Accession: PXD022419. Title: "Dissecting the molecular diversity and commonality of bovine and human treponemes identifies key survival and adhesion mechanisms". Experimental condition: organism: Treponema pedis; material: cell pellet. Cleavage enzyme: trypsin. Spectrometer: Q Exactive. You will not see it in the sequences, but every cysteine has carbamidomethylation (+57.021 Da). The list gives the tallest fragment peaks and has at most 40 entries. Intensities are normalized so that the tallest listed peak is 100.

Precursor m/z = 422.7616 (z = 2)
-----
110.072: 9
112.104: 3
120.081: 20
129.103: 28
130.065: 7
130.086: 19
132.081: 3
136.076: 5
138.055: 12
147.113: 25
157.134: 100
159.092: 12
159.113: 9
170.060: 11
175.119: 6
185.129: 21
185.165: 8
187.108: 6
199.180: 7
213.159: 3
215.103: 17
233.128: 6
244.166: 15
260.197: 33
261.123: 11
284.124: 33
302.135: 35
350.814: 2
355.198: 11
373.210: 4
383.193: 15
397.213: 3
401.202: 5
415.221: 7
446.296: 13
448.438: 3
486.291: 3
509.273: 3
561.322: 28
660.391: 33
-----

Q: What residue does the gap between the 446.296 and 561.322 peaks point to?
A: Delta = 115.026; match: aspartate (D) (residue mass 115.027).

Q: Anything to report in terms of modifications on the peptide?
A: No reportable modification.

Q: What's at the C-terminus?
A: K = lysine.

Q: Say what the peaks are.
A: 147.113 is y1 +K | 260.197 is y2 +L | 446.296 is y4 +SV | 561.322 is y5 +D | 660.391 is y6 +V | 185.129 is b2 +AL | 129.103 is y1-H2O | 130.086 is y1-NH3 | 157.134 is a2 | 159.113 is internal SV-CO | 185.165 is internal LV-CO | 187.108 is internal SV | 213.159 is internal LV | 215.103 is internal VD | 284.124 is internal VDS-H2O | 302.135 is internal VDS | 401.202 is internal VDSV | 415.221 is internal LVDS

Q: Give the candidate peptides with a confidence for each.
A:
- ALVDSVLK | firm, 98%